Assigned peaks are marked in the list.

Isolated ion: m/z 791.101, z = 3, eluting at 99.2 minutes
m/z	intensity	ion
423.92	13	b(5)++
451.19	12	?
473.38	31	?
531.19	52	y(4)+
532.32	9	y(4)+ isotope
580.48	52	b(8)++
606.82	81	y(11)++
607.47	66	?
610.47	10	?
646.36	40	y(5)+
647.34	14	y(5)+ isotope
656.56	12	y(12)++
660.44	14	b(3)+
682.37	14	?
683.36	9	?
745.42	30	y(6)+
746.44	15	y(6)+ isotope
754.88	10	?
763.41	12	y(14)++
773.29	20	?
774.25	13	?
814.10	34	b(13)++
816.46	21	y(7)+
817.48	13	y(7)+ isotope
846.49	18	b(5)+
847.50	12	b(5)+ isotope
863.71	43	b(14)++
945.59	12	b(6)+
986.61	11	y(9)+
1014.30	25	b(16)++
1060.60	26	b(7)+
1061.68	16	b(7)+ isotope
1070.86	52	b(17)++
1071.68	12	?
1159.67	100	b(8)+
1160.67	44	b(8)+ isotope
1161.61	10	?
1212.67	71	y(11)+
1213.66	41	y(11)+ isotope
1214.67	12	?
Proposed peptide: (+304.21)-LIEEGVDVPEGLAVDWIGR 0.99
Modified residues: a TMTpro tag on the N-terminus; Formula: C101[13C]7H172N24[15N]2O33; Calculated mass: 2370.2756 Da; Explained intensity: 80%; Bond coverage: 12 of 18; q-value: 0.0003; Measured neutral mass: 2370.281 Da; Residues the ladder does not order: L1-E3, E4-G5, P9-E10, G11-L12, G18-R19

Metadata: Species sampled: Homo sapiens. Sample conditions: material: retina (macular punch inferior to fovea); mixed in multiplex: post-mortem interval 12 h and 18 h, 7 donors; fraction: high pH fraction 23% acetonitrile. The digestion used trypsin. Fragment spectra were generated by CID and measured on Orbitrap Eclipse. Fragments were measured at unit resolution, so match them within 0.5 m/z.